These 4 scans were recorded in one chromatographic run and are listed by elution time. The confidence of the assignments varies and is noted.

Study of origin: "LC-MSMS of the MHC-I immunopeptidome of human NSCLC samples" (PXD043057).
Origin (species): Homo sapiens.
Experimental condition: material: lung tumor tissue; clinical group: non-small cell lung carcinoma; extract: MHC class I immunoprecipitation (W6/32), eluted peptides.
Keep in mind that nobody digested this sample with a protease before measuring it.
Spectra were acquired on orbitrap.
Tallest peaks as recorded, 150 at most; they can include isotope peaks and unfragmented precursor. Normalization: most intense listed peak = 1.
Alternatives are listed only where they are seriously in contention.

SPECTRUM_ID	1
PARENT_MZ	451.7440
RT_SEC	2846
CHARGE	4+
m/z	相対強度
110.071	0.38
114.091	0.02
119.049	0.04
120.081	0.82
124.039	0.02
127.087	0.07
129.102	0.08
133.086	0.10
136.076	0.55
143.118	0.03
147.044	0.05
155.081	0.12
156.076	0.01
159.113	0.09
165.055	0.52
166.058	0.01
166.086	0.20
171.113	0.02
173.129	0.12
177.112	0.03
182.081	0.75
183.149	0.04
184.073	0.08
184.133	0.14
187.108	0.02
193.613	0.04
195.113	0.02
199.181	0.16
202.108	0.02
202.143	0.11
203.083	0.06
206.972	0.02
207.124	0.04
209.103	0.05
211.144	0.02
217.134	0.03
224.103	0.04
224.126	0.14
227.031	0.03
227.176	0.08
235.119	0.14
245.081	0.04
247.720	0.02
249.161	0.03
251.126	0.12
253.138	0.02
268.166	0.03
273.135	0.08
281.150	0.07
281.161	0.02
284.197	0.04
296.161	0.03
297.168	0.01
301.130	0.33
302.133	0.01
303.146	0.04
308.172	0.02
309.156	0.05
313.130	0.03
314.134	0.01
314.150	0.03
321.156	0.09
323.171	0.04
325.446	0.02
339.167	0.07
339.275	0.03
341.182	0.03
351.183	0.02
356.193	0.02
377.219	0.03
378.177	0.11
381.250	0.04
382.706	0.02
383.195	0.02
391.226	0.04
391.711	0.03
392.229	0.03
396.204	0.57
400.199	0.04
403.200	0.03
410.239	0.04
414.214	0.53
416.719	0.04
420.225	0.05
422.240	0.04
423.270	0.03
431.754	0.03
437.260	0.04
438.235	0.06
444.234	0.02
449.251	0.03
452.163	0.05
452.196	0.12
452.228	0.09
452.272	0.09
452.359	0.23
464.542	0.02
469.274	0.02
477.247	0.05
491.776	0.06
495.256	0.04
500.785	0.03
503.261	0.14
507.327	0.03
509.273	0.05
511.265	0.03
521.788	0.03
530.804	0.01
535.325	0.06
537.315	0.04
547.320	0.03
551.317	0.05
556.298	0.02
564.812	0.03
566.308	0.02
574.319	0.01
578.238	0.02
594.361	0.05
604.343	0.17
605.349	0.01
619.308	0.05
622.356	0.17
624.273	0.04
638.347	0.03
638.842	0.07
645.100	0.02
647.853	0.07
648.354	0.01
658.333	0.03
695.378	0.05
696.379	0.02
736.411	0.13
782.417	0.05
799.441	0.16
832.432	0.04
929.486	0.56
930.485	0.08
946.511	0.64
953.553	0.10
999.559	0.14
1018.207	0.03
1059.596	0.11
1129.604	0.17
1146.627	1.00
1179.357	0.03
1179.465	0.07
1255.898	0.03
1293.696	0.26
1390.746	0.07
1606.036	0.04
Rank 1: HYLPFSLPHRRPHF [0.98]
Elemental formula: C87H122N26O17
Matched intensity: 49%
Fragment annotation:
- 110.071: imm(H)
- 120.081: imm(F)
- 136.076: imm(Y)
- 166.086: y1
- 183.149: LP-CO internal
- 207.124: PH-CO internal
- 211.144: LP internal
- 235.119: PH internal
- 273.135: a2
- 301.130: b2
- 302.133: b2 isotope
- 303.146: y2
- 396.204: b3-H2O
- 400.199: y3
- 414.214: b3
- 416.719: y6-NH3++
- 511.265: b4
- 521.788: y8-NH3++
- 547.320: PHRR internal
- 556.298: y4
- 564.812: y9-H2O++
- 638.347: y10-H2O++
- 638.842: y10-NH3++
- 658.333: b5
- 695.378: y5-NH3
- 696.379: y5-NH3 isotope
- 832.432: y6-NH3
- 929.486: y7-NH3
- 930.485: y7-NH3 isotope
- 946.511: y7
- 1059.596: y8
- 1129.604: y9-NH3
- 1146.627: y9
- 1293.696: y10
- 1390.746: y11

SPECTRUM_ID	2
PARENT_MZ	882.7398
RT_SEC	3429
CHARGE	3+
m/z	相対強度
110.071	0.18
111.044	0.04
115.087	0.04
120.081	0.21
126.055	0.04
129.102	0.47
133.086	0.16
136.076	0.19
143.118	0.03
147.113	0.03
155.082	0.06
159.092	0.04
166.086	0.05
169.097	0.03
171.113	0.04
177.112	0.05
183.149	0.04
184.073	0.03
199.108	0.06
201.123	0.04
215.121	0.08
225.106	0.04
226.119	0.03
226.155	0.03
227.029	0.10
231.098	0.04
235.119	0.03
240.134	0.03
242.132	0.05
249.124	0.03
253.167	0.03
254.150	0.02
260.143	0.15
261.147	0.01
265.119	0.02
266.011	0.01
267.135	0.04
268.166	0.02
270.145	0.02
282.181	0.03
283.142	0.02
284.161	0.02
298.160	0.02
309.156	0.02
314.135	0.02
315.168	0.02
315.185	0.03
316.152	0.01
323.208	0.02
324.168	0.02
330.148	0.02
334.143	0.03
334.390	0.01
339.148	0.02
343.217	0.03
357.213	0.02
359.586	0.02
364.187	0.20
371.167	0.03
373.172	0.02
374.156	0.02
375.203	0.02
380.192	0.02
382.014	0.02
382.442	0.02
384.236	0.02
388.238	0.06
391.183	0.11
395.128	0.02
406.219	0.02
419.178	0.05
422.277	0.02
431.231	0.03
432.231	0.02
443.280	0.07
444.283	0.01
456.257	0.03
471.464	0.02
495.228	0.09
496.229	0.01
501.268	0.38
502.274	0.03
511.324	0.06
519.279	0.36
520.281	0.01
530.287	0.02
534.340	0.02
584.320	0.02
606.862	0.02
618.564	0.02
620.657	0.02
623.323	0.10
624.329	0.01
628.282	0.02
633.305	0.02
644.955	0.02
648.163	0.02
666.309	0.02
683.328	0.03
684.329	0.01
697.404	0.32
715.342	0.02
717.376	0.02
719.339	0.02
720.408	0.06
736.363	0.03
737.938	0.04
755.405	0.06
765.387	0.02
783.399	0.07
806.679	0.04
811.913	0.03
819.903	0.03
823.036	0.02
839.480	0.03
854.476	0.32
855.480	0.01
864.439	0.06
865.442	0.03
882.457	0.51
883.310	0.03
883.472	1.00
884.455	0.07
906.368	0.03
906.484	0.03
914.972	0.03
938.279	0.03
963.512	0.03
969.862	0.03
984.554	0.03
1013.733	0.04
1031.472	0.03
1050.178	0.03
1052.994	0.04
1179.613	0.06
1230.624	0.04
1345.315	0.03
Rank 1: no peptide assigned

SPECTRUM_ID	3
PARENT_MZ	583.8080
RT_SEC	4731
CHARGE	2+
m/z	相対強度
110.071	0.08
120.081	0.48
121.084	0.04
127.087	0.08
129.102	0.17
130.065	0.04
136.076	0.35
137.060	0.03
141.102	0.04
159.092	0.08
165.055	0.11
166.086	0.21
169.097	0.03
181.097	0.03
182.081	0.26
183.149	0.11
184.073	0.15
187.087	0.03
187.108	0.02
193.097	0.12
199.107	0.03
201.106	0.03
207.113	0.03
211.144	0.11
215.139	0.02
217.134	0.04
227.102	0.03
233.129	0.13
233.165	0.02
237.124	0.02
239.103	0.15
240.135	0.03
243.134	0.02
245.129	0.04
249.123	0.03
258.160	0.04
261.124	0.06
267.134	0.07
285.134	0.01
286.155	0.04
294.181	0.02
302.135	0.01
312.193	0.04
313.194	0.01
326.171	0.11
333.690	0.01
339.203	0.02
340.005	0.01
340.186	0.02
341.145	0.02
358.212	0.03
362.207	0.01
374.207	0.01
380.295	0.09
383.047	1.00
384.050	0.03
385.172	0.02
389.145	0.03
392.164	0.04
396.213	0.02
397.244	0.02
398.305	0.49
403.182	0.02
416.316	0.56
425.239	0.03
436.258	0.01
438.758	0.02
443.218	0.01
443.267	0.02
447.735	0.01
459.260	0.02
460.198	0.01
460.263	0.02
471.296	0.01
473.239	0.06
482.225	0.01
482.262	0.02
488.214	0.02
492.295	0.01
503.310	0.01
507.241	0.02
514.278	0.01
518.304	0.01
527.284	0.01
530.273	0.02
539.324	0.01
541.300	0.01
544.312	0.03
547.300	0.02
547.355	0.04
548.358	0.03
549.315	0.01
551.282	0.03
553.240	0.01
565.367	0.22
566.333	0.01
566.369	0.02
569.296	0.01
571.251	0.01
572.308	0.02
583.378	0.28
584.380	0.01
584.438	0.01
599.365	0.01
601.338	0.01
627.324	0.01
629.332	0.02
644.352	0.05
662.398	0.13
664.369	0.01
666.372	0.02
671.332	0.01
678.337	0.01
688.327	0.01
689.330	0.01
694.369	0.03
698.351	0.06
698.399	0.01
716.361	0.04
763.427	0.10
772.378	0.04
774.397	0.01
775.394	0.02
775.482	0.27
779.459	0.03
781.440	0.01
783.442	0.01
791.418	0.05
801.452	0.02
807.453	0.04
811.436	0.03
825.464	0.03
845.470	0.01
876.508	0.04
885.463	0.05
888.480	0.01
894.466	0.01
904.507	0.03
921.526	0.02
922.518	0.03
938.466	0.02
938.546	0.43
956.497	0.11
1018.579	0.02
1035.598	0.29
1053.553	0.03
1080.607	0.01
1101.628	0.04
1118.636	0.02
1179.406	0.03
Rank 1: FPLDVGSIVGY [0.99]
Elemental formula: C56H83N11O16
Matched intensity: 18%
Fragment annotation:
- 120.081: imm(F)
- 121.084: imm(F) isotope
- 136.076: imm(Y)
- 182.081: y1
- 217.134: a2
- 239.103: y2
- 245.129: b2
- 358.212: b3
- 473.239: b4
- 544.312: a5
- 572.308: b5
- 601.338: a6
- 629.332: b6
- 698.351: b7-H2O
- 716.361: b7
- 811.436: b8-H2O
Likely interfering peptide: MPYLNRFIL, 2+, precursor 583.82. Ions: b3 392.164, y4 548.358, y5 662.398, b6 775.394, y6 775.482, y7 938.546, y8 1035.598

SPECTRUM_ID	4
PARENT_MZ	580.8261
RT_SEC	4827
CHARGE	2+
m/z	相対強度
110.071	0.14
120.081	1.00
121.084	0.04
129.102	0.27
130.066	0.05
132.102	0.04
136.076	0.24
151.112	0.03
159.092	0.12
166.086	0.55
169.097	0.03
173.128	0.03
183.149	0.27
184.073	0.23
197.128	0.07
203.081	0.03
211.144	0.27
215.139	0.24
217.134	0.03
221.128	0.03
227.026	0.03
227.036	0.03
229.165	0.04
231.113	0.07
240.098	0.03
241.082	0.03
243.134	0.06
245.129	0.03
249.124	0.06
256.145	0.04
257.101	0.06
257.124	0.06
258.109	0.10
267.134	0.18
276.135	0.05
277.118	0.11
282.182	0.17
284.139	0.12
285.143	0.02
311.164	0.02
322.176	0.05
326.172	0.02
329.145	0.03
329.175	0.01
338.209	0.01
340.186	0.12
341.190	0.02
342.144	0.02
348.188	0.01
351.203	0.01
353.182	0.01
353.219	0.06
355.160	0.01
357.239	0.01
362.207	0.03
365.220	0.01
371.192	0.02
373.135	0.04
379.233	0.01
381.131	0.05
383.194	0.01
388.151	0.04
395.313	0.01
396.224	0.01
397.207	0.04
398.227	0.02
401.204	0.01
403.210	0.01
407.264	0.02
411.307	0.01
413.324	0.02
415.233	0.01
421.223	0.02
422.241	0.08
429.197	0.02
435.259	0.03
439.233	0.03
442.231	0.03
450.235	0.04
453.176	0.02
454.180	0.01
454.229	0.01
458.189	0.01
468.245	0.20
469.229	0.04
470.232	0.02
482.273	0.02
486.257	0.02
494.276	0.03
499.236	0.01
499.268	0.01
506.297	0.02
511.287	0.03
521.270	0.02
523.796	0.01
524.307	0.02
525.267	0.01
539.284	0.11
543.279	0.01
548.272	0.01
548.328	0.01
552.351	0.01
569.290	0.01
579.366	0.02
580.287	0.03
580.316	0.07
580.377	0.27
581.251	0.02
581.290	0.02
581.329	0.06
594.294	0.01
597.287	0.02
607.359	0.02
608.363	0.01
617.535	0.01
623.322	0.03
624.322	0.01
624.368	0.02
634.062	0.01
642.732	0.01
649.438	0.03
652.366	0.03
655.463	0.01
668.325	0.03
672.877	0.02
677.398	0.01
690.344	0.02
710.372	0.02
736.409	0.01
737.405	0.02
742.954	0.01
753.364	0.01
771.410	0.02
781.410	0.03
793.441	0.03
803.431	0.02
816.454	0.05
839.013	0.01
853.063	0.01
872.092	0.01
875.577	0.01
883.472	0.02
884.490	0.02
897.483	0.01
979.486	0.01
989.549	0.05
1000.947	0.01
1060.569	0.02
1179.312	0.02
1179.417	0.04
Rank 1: unidentified